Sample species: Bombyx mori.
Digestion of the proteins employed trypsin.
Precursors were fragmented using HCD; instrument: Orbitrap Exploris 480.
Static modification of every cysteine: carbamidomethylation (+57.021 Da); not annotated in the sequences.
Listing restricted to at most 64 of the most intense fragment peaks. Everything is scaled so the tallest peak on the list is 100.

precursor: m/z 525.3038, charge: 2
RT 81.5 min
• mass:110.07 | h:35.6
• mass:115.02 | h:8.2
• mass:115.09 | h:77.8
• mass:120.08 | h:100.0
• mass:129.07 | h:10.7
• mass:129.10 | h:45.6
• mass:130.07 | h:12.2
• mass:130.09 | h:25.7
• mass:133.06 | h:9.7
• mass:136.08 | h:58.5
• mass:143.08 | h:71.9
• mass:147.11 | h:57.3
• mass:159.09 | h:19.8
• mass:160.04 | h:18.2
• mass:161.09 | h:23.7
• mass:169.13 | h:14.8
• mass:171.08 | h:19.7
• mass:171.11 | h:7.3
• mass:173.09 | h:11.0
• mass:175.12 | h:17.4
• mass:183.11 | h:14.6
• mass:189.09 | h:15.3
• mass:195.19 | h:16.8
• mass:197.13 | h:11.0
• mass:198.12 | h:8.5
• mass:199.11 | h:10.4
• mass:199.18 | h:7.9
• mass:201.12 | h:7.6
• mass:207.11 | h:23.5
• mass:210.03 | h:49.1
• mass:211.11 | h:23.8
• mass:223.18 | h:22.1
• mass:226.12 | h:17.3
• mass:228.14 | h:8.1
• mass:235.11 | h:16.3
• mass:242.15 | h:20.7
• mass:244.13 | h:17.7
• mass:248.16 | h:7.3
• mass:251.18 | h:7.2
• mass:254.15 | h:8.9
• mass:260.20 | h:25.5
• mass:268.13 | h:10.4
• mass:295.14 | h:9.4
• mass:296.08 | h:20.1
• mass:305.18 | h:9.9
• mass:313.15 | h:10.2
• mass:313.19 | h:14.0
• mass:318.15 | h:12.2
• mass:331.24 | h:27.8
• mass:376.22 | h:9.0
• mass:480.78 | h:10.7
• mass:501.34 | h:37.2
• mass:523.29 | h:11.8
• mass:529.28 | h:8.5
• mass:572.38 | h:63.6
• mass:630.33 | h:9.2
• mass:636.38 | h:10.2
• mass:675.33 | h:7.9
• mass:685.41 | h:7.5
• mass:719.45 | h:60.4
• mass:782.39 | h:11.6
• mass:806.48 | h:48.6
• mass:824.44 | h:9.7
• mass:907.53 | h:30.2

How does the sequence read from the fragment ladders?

The precursor has m/z 525.3038 and charge 2+, which gives a neutral mass of 1048.593 Da.

y ladder as read from the C-terminus, with water plus a proton (19.018) as the base:
y1 147.11: +128.09 = K
y2 260.20: +113.09 = L/I
y3 331.24: +71.04 = A
y5 501.34: +170.10 = a gap, perhaps A + V, or G + L/I
y6 572.38: +71.04 = A
y7 719.45: +147.07 = F
y8 806.48: +87.03 = S
y9 907.53: +101.05 = T
From the last y ion up to MH+: 142.07 = possibly A + A

b series, N-terminal end first, starting from the mass of a proton (1.007):
b2 143.08: +142.07 = possibly A + A
b3 244.13: +101.05 = T

That gives <gap 142.07>TSFA<gap 170.10>ALK; these steps do not settle the rest. Read L as L or I.

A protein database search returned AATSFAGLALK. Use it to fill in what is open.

The gap of 142.07 is AA, calculated 142.074.
The gap of 170.10 is GL, calculated 170.106.
Total: 1048.592 Da calculated, 1048.593 Da from the precursor.

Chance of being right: 99%
Fragment ions:
115.09 → a2
120.08 → F immonium
129.07 → internal-AG
129.10 → y1-H2O
130.09 → y1-NH3
143.08 → b2
147.11 → y1
161.09 → internal-TS-CO
171.08 → internal-TS-H2O
171.11 → internal-GL
173.09 → internal-AT
189.09 → internal-TS
207.11 → internal-SF-CO
226.12 → b3-H2O
235.11 → internal-SF
242.15 → internal-AGL
244.13 → b3
251.18 → y5 2+
260.20 → y2
313.15 → b4-H2O
313.19 → internal-AGLA
331.24 → y3
480.78 → y10-H2O 2+
501.34 → y5
572.38 → y6
719.45 → y7
806.48 → y8
907.53 → y9